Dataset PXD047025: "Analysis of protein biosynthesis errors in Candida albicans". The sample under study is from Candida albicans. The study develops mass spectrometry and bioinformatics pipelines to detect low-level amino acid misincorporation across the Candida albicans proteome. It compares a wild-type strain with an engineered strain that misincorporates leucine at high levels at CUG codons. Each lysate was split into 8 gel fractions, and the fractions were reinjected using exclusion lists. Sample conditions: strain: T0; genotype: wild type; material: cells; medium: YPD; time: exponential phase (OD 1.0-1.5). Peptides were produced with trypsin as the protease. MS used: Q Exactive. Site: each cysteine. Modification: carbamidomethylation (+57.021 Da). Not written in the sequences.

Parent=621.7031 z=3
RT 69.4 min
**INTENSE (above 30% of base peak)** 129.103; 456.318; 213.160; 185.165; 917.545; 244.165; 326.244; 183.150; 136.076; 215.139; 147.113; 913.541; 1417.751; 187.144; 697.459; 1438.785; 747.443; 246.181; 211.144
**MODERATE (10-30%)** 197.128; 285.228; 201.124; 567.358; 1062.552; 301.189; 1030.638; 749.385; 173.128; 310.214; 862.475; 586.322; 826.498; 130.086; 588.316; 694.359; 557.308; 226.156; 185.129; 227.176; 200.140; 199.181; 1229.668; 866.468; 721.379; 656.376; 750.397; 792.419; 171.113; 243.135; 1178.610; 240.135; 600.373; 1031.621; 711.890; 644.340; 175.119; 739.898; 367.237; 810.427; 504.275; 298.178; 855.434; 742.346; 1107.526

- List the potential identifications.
  1. VLLVPLSNNSELQPIVK	99%

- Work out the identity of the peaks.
  129.103,y1-18
130.086,y1-17
147.113,y1
185.165,a2
213.160,b2
246.181,y2
298.178,internal PLS
310.214,internal LVP
326.244,b3
456.318,y4
567.358,y5-17
697.459,y6
826.498,y7
913.541,y8
1438.785,y13

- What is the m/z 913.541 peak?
  At m/z 913.541: y8, corresponding to the last 8 residues (SELQPIVK), charge 1+.

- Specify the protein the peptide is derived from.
  glycine--tRNA ligase (GRS1, Q5A2A5), residues 539 to 555.